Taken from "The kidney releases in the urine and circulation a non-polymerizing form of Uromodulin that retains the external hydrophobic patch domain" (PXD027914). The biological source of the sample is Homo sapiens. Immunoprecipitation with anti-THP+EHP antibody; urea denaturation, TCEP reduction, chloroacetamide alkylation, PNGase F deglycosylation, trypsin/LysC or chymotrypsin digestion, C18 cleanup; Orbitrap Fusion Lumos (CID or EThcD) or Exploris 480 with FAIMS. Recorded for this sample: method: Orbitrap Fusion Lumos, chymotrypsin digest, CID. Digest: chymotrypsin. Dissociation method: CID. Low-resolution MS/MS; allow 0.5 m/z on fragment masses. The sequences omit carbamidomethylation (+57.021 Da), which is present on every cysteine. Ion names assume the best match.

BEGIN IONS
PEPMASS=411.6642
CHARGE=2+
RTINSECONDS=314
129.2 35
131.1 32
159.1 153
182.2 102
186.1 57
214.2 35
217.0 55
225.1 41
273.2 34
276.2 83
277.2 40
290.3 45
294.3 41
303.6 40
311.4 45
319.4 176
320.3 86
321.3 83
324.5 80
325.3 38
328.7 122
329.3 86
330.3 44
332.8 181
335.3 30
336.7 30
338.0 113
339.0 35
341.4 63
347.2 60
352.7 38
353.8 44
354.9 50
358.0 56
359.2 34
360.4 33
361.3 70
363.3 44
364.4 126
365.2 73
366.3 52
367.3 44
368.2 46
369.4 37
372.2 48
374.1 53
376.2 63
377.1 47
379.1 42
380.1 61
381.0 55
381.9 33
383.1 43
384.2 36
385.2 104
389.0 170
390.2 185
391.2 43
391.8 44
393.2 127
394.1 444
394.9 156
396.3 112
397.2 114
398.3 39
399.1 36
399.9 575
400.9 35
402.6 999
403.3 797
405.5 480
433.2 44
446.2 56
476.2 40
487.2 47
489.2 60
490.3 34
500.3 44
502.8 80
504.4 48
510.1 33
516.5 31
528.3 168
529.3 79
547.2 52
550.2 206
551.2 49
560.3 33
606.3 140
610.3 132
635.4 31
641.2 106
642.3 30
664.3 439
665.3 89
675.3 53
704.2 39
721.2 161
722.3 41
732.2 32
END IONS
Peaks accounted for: 182.2 [y1]; 390.2 [y3]; 550.2 [y4]; 664.3 [y5]; 332.8 [y5^2+]; 721.2 [y6]; 159.1 [b2]; 433.2 [b4]; 641.2 [b6]; 372.2 [y3-H2O]; 704.2 [y6-NH3]; 131.1 [a2]; 402.6 [precursor-H2O^2+]; 391.2 [y3 isotope]; 551.2 [y4 isotope]; 642.3 [b6 isotope]; 665.3 [y5 isotope]; 722.3 [y6 isotope]
Peptide call: TGNCAHY
Match confidence: 99%
Mods: only the fixed ones
Chemical formula: C33H47N11O12S
Monoisotopic mass: 821.3126 Da
Precursor mass error: +1.5 ppm
Protein: Angiopoietin-related protein 2 (ANGPTL2, Q9UKU9)
Location: 427-433
Organism: Homo sapiens